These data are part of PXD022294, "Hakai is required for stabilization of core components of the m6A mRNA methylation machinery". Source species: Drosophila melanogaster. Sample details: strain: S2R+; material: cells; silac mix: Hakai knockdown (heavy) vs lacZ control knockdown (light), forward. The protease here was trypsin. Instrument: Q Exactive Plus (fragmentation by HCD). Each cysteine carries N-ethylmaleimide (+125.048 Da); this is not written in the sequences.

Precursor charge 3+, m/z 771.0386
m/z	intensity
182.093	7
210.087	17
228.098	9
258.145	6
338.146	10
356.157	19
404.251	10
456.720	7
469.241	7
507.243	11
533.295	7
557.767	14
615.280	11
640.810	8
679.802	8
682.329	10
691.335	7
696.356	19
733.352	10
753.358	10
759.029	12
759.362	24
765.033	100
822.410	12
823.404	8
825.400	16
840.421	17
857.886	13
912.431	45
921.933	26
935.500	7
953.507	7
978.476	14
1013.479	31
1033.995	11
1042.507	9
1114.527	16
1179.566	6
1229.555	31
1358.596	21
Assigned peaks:
210.09: b2-H2O
228.10: b2
258.15: y2-H2O
338.15: b3-H2O
356.16: b3
404.25: y3
456.72: y7(2+)
469.24: b4
507.24: y8(2+)
533.30: y4
557.77: y9(2+)
615.28: y10(2+)
640.81: b11-H2O(2+)
679.80: y11(2+)
691.34: b12-H2O(2+)
696.36: y5
733.35: y18(3+)
765.03: prec-H2O(3+)
822.41: b7-H2O
825.40: y6
840.42: b7
857.89: y14(2+)
912.43: y7
921.93: y15(2+)
935.50: b8-H2O
953.51: b8
978.48: y16(2+)
1013.48: y8
1034.00: y17-NH3(2+)
1042.51: y17(2+)
1114.53: y9
1179.57: b10-H2O
1229.56: y10
1358.60: y11
Peptide matches:
- [Acetyl]-ANQIKDQIEDTTSEYEKEK (0.90)
Elemental formula: C97H155N25O40 | Monoisotopic mass: 2310.0863 Da | Intensity explained: 89% | Cleavages seen: 15 of 18 | From protein: Heat shock protein 60A (Hsp60A, O02649) | Protein positions: 367-385 | Observed mass: 2310.094 Da